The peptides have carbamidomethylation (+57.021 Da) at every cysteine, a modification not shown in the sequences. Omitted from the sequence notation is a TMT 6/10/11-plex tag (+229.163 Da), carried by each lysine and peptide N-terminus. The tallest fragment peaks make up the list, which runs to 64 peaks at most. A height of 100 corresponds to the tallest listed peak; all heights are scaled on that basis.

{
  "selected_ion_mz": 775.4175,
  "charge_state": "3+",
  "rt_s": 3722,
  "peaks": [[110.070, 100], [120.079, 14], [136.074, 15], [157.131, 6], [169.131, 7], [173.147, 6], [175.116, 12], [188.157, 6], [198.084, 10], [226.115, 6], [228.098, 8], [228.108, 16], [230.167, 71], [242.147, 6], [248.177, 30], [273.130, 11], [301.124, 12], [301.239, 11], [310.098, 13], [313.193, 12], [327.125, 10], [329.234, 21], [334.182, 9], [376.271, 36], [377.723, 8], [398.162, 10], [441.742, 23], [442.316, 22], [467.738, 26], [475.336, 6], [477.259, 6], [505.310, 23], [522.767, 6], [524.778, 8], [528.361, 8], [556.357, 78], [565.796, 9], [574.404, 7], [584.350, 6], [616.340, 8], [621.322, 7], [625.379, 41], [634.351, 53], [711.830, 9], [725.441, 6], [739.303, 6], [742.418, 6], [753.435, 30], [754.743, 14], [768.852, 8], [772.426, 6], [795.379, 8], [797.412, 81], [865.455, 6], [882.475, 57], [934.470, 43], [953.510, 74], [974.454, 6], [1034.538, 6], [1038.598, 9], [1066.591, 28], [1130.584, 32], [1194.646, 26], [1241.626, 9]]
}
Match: VLNS[Dehydrated]QEALQPVHYEEK (confidence 90%)
Mods: dehydration on S4; Precursor error: -11.7 ppm; Matched intensity: 78%; Backbone bonds with an ion: 14 of 15; From protein: Amine oxidase [flavin-containing] B (Maob, Q8BW75); Protein positions: 371-386; Observed mass: 2323.231 Da; Order taken from the database: P10-V11
Peak labels:
imm H: 110.070
imm Y: 136.074
int(S[Dehydrated]Q): 198.084
int(QP): 226.115
tag ion: 230.167
int(LQ): 242.147
int(HY-CO): 273.130
int(HY): 301.124
a1: 301.239
int(S[Dehydrated]QE): 327.125
b1: 329.234
int(PVH): 334.182
y1: 376.271
int(S[Dehydrated]QEA): 398.162
b2: 442.316
y5++: 467.738
y2: 505.310
a3: 528.361
b3: 556.357
y7++: 565.796
y3-H2O: 616.340
b4: 625.379
y3: 634.351
a5: 725.441
b5: 753.435
y4: 797.412
b6-NH3: 865.455
b6: 882.475
y5: 934.470
b7: 953.510
a8: 1038.598
b8: 1066.591
y7: 1130.584
b9: 1194.646
y8-NH3: 1241.626

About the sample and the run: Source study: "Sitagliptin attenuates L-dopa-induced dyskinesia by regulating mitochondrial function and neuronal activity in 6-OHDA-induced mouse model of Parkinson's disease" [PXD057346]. The biological material was derived from Mus musculus. Conditions of this sample: run type: fraction series; material: striatum; mixed conditions: vehicle + L-dopa and sitagliptin + L-dopa; fraction: fraction 11. Protease: trypsin. Which instrument and fragmentation? Orbitrap Exploris 240 and HCD.